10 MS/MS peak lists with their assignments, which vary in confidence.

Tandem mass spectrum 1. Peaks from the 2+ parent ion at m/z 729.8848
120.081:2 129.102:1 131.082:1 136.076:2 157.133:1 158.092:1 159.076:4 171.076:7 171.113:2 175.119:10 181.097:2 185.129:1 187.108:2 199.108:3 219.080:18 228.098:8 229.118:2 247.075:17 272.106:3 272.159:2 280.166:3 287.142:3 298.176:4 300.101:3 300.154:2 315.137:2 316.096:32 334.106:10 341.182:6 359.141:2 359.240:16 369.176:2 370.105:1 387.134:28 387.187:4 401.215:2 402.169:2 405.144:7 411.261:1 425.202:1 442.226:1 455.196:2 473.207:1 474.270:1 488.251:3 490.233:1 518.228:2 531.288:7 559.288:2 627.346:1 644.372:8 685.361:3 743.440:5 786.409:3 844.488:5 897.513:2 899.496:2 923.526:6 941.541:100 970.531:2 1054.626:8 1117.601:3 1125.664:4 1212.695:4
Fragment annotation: 131.082 internal SA-CO, 157.133 internal AL-CO, 158.092 y1-NH3, 159.076 internal SA, 171.113 internal LG, 175.119 y1, 181.097 internal PT-H2O, 185.129 internal AL, 199.108 internal PT, 219.080 a2, 247.075 b2, 272.159 internal SAL, 280.166 internal PTV-H2O, 298.176 internal PTV, 300.154 internal DAL, 316.096 b3-H2O, 334.106 b3, 359.240 y3, 387.134 b4-H2O, 405.144 b4, 411.261 internal LPTV, 474.270 y4, 490.233 a5, 518.228 b5, 531.288 y5, 627.346 y6-NH3, 644.372 y6, 743.440 y7, 844.488 y8, 923.526 y9-H2O, 941.541 y9, 1054.626 y10, 1125.664 y11, 1212.695 y12
Leading candidate: DMSALPTVLGDALR
Estimated confidence: almost certain
Modified residues: none
Theoretical neutral mass: 1457.7548 Da
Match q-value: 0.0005
Neutral mass: 1457.755 Da

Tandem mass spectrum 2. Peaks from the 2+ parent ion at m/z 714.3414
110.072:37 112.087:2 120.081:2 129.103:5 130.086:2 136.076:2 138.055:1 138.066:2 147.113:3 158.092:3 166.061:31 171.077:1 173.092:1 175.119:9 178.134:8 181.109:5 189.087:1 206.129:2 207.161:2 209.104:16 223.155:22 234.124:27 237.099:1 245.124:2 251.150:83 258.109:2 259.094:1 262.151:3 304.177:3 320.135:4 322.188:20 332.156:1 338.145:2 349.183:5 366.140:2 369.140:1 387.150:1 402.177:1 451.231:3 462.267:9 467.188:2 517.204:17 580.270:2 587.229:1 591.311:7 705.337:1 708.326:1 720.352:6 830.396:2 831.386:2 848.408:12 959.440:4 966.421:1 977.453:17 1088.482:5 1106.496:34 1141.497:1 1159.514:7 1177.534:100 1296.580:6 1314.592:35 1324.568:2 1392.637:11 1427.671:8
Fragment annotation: 110.072 imm. H, 112.087 imm. R-NH3, 158.092 y1-NH3, 175.119 y1, 181.109 internal HA-CO, 209.104 internal HA, 223.155 a2, 245.124 y2-NH3, 251.150 b2, 258.109 internal EQ, 259.094 internal EE, 262.151 y2, 304.177 b3-H2O, 320.135 internal HAE-H2O, 322.188 b3, 332.156 y3-NH3, 338.145 internal HAE, 349.183 y3, 369.140 internal EEQ-H2O, 387.150 internal EEQ, 451.231 b4, 462.267 y4, 467.188 internal HAEE, 580.270 b5, 591.311 y5, 705.337 p-H2O^2, 708.326 b6, 720.352 y6, 830.396 y7-H2O, 831.386 y7-NH3, 848.408 y7, 959.440 y8-H2O, 966.421 b8, 977.453 y8, 1088.482 y9-H2O, 1106.496 y9, 1159.514 y10-H2O, 1177.534 y10, 1296.580 y11-H2O, 1314.592 y11, 1427.671 p
Leading candidate: LHAEEQEELSSR
Estimated confidence: almost certain
Modified residues: none
Theoretical neutral mass: 1426.6688 Da
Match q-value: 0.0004
Neutral mass: 1426.668 Da

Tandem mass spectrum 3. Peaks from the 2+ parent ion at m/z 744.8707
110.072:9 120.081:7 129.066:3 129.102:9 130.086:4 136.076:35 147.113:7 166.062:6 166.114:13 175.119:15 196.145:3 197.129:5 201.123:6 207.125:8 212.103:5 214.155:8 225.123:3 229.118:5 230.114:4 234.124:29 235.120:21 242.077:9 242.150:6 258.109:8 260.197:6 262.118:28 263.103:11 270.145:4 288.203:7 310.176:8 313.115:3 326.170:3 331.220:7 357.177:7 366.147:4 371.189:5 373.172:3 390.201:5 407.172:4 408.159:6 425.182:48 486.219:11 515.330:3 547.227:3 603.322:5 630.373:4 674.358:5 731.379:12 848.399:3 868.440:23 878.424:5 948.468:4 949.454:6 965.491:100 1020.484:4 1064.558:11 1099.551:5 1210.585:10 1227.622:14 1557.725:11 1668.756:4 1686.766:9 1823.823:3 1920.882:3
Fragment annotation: 110.072 imm. H, 120.081 imm. F, 136.076 imm. Y, 175.119 y1, 197.129 internal VP, 207.125 internal PH-CO, 234.124 a2, 235.120 internal PH, 262.118 b2, 407.172 b3-H2O, 408.159 b3-NH3, 425.182 b3, 603.322 y5, 731.379 y6, 868.440 y7, 948.468 y8-NH3, 965.491 y8, 1064.558 y9, 1227.622 y10
Leading candidate: NFYVPHQNVQSR
Estimated confidence: almost certain
Modified residues: none
Theoretical neutral mass: 1487.7270 Da
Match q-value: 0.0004
Neutral mass: 1487.727 Da

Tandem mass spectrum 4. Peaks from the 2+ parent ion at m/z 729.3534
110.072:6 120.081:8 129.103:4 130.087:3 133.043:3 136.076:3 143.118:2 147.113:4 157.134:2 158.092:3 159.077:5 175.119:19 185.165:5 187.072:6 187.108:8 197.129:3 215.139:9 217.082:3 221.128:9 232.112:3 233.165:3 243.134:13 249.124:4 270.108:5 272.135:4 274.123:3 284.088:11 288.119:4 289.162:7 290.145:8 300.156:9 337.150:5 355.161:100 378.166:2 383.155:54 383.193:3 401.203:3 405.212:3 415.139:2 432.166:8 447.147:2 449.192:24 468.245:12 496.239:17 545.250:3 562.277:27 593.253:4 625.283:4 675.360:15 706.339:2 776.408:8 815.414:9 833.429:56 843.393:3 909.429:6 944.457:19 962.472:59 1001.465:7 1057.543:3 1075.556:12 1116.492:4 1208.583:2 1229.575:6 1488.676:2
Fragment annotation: 133.043 imm. C(cam), 158.092 y1-NH3, 159.077 internal GT, 175.119 y1, 187.072 internal EG, 197.129 internal TI-H2O, 215.139 internal TI, 243.134 internal IE, 270.108 internal EGT-H2O, 272.135 y2-NH3, 274.123 internal IC(+57.02), 284.088 b3, 288.119 internal EGT, 289.162 y2, 300.156 internal IEG, 355.161 a4, 383.155 b4, 401.203 internal IEGT, 432.166 y3-NH3, 449.192 y3, 468.245 a5, 496.239 b5, 545.250 y4-NH3, 562.277 y4, 625.283 b6, 675.360 y5, 776.408 y6, 815.414 y7-H2O, 833.429 y7, 944.457 y8-H2O, 962.472 y8, 1057.543 y9-H2O, 1075.556 y9
Leading candidate: (-17.03)-QGDVIEGTIIC(+57.02)NR
Estimated confidence: almost certain
Modified residues: cyclisation to pyroglutamate on the N-terminus and carbamidomethylation on C11
Theoretical neutral mass: 1456.6980 Da
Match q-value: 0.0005
Neutral mass: 1456.692 Da

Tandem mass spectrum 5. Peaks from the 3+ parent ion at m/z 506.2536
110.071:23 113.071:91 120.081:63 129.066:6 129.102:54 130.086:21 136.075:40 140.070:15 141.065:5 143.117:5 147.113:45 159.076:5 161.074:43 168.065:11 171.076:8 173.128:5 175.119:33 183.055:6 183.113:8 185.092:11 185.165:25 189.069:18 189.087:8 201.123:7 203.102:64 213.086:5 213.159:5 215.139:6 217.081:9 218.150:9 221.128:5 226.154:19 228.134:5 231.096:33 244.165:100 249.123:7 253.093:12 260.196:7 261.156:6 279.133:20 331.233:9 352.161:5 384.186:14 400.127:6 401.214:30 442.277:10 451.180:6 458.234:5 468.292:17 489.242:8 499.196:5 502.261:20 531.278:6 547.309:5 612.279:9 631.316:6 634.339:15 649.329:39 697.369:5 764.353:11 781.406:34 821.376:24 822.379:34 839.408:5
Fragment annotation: 110.071 imm. H, 120.081 imm. F, 129.102 y1-H2O, 130.086 y1-NH3, 147.113 y1, 185.165 a2, 213.159 b2, 226.154 y2-H2O, 244.165 y2, 352.161 internal VDH, 400.127 internal DHM(+15.99), 499.196 internal VDHM(+15.99), 531.278 y5, 612.279 b5, 822.379 b7-NH3, 839.408 b7
Leading candidate: IVDHM(+15.99)INFTADPK
Estimated confidence: almost certain
Modified residues: oxidation on M5
Theoretical neutral mass: 1515.7392 Da
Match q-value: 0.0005
Neutral mass: 1515.739 Da

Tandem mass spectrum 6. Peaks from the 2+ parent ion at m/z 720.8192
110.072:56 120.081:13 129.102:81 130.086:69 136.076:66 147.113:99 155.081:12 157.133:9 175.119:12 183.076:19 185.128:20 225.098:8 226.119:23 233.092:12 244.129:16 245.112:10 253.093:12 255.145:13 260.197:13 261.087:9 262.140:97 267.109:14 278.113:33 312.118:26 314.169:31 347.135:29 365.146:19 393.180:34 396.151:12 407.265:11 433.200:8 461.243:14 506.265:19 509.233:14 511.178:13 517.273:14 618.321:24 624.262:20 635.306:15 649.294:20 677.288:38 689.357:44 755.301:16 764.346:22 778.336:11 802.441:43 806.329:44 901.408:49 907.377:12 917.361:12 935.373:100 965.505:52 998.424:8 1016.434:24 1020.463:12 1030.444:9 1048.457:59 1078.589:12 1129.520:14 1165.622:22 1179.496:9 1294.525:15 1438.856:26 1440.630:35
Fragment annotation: 110.072 imm. H, 129.102 y1-H2O, 130.086 y1-NH3, 147.113 y1, 155.081 a2, 183.076 b2, 225.098 internal DH-CO, 244.129 y2-H2O, 245.112 y2-NH3, 253.093 internal DH, 262.140 y2, 267.109 internal HE, 312.118 b3, 314.169 internal AEL, 393.180 y3, 396.151 internal HEE, 506.265 y4, 509.233 internal HEEL, 511.178 internal DHEE, 635.306 y5, 649.294 a6, 677.288 b6, 764.346 y6, 778.336 a7, 806.329 b7, 901.408 y7, 907.377 a8, 917.361 b8-H2O, 935.373 b8, 998.424 y8-H2O, 1016.434 y8, 1020.463 a9, 1030.444 b9-H2O, 1048.457 b9, 1129.520 y9, 1179.496 b10, 1294.525 b11, 1440.630 p
Leading candidate: (-17.03)-QAELDHEELMDK
Estimated confidence: about even
Close rivals: (-17.03)-QAEIDHEELMDK - about even
Mass alone cannot separate the I and L versions.
Neutral mass: 1439.624 Da

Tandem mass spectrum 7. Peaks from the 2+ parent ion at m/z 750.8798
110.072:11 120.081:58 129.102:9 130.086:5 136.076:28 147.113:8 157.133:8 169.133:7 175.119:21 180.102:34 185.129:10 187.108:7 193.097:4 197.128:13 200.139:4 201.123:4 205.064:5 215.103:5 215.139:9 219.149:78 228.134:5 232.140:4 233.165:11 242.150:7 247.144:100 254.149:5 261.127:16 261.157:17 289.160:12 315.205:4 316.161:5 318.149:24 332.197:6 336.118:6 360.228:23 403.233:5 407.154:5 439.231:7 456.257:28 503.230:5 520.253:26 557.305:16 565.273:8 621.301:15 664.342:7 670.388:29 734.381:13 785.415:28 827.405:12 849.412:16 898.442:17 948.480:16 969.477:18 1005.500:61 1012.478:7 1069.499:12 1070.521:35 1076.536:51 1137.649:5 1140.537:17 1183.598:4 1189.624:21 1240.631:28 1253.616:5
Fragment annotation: 120.081 imm. F, 136.076 imm. Y, 175.119 y1, 197.128 b2-CH4SO, 254.149 b3-CH4SO, 261.127 b2, 289.160 y2, 318.149 b3, 565.273 y4, 664.342 y5, 827.405 y6, 898.442 y7, 969.477 y8, 1070.521 y9, 1240.631 y11
Leading candidate: LM(+15.99)GLTAAYVFENR
Estimated confidence: almost certain
Modified residues: oxidation on M2
Theoretical neutral mass: 1499.7443 Da
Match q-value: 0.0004
Neutral mass: 1499.745 Da

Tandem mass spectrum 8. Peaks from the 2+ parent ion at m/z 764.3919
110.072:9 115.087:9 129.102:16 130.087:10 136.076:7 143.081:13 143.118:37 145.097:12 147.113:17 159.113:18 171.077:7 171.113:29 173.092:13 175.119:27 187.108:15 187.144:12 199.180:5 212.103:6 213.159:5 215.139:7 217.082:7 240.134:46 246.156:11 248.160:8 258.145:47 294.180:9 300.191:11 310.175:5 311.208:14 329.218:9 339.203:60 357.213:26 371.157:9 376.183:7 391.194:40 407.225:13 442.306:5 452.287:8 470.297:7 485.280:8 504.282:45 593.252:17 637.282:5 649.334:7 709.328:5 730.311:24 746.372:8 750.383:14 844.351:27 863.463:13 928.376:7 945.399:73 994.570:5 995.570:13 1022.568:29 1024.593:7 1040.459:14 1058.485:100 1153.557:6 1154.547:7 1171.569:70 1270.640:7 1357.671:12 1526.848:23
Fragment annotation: 110.072 imm. H, 143.118 a2, 159.113 internal SV-CO, 171.113 b2, 175.119 y1, 187.108 internal SV, 187.144 internal LT-CO, 213.159 internal VI, 215.139 internal LT, 217.082 internal SE, 240.134 b3-H2O, 258.145 b3, 300.191 internal ISV, 329.218 a4, 339.203 b4-H2O, 357.213 b4, 391.194 y3, 442.306 a5, 452.287 b5-H2O, 470.297 b5, 593.252 y5, 730.311 y6, 844.351 y7, 928.376 y8-NH3, 945.399 y8, 994.570 a10, 1022.568 b10, 1058.485 y9, 1153.557 y10-H2O, 1154.547 y10-NH3, 1171.569 y10, 1270.640 y11, 1357.671 y12
Leading candidate: GISVILTNHSDSER
Estimated confidence: almost certain
Modified residues: none
Theoretical neutral mass: 1526.7689 Da
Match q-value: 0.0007
Neutral mass: 1526.769 Da

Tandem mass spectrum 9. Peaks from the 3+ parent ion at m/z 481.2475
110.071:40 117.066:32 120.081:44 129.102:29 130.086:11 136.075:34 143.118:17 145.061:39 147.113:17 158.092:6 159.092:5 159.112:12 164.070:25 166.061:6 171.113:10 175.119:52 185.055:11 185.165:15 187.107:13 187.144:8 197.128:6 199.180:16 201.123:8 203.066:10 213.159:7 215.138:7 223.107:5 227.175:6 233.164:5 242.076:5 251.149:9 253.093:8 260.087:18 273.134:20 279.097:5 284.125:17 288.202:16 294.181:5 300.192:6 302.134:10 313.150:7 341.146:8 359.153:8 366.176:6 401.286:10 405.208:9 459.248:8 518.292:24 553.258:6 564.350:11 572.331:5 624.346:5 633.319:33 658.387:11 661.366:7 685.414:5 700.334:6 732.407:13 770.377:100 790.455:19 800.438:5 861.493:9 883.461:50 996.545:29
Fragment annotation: 110.071 imm. H, 117.066 a2, 145.061 b2, 158.092 y1-NH3, 159.112 internal SV-CO, 175.119 y1, 185.055 internal DS-H2O, 185.165 internal VI-CO, 187.107 internal SV, 187.144 internal IT-CO, 197.128 internal IT-H2O, 199.180 internal II-CO, 203.066 internal DS, 213.159 internal VI, 215.138 internal IT, 227.175 internal II, 242.076 b3-H2O, 251.149 internal IH, 253.093 internal HD, 260.087 b3, 284.125 internal DSV-H2O, 300.192 internal SVI, 302.134 internal DSV, 359.153 internal GDSV, 366.176 internal IHD, 405.208 y3, 518.292 y4, 633.319 y5, 770.377 y6, 883.461 y7, 996.545 y8
Leading candidate: SGDSVIIHDITER
Estimated confidence: almost certain
Modified residues: none
Theoretical neutral mass: 1440.7209 Da
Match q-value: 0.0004
Neutral mass: 1440.721 Da

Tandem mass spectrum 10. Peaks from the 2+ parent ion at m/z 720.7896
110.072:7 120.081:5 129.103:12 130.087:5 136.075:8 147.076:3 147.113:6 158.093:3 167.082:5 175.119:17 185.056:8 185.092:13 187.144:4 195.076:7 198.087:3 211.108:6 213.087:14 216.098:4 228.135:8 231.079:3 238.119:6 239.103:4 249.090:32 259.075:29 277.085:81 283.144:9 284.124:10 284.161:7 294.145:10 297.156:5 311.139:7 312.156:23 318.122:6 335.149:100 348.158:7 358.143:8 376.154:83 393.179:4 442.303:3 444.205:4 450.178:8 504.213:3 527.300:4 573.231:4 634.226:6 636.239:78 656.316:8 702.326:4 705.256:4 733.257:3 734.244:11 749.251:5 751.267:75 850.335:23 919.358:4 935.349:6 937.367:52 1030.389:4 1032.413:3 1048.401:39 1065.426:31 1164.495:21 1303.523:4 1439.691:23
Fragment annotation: 158.093 y1-NH3, 175.119 y1, 198.087 internal QS-H2O, 213.087 b2-CH4SO, 216.098 internal QS, 228.135 internal VQ, 249.090 a2, 259.075 b2-H2O, 277.085 b2, 312.156 b3-CH4SO, 318.122 y2-NH3, 335.149 y2, 348.158 a3, 358.143 b3-H2O, 376.154 b3, 444.205 internal EVQS, 450.178 y3, 504.213 b4, 573.231 b5-H2O, 636.239 y5, 733.257 y6-H2O, 734.244 y6-NH3, 751.267 y6, 850.335 y7, 919.358 y8-H2O, 937.367 y8, 1048.401 y9-NH3, 1065.426 y9, 1164.495 y10
Leading candidate: M(+15.99)EVQSVDGEDC(+57.02)R
Estimated confidence: almost certain
Modified residues: oxidation on M1 and carbamidomethylation on C11
Theoretical neutral mass: 1439.5657 Da
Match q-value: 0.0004
Neutral mass: 1439.565 Da

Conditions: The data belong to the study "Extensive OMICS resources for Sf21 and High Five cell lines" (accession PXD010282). The study covers Spodoptera frugiperda and Trichoplusia ni. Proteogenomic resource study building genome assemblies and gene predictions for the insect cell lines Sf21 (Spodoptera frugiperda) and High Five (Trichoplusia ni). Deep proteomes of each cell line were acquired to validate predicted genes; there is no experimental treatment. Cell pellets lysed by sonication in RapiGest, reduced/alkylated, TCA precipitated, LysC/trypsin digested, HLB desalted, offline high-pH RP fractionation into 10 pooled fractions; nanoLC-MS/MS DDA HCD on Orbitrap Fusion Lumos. Protease: trypsin. Fragment peaks have been charge-reduced to 1+ wherever their charge could be determined.